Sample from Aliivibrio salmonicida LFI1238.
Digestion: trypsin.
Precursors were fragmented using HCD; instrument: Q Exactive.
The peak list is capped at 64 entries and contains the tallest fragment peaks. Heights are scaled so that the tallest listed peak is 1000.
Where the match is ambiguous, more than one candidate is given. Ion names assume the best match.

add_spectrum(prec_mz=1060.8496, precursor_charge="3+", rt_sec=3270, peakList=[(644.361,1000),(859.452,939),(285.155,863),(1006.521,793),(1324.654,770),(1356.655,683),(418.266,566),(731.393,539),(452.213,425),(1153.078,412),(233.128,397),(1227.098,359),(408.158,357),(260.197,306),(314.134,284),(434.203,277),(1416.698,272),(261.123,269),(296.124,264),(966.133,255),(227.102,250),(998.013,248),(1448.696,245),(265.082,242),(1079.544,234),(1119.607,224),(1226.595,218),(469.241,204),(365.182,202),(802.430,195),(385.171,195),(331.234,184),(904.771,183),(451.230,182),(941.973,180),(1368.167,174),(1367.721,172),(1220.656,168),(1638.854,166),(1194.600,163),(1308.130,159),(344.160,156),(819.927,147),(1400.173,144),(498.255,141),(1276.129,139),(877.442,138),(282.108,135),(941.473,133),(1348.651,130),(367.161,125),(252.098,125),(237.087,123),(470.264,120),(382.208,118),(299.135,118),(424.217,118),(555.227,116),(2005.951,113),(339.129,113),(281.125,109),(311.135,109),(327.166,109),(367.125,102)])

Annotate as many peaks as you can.
260.20 y2, 331.23 y3, 418.27 y4, 644.36 y6, 731.39 y7, 802.43 y8, 859.45 y9, 1006.52 y10, 1119.61 y11, 1220.66 y12, 1367.72 y13, 1638.85 y15, 819.93 y15²⁺, 877.44 y16²⁺, 941.47 y17²⁺, 998.01 y18²⁺, 1079.54 y19²⁺, 1153.08 y20²⁺, 1226.60 y21²⁺, 1308.13 y22²⁺, 1356.66 y23²⁺, 1400.17 y24²⁺, 1448.70 y25²⁺, 966.13 y25³⁺, 285.16 b3, 382.21 b4, 469.24 b5, 1194.60 y21-CH4SO²⁺, 1276.13 y22-CH4SO²⁺, 1324.65 y23-CH4SO²⁺, 1368.17 y24-CH4SO²⁺, 1416.70 y25-CH4SO²⁺, 365.18 b4-NH3, 451.23 b5-H2O, 452.21 b5-NH3, 227.10 internal-PE, 233.13 internal-PY-CO, 261.12 internal-PY, 281.13 internal-NPS-H2O, 296.12 internal-SPE-H2O, 299.14 internal-NPS, 314.13 internal-SPE, 385.17 internal-ASPE, 408.16 internal-PYM[Oxidation], 498.26 internal-PESAL, 555.23 internal-PYM[Oxidation]F, 941.97 y17²⁺ iso1, 1227.10 y21²⁺ iso1

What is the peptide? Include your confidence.
IGNPSPYM[Oxidation]FYLQDRDFTLFGASPESALK 0.99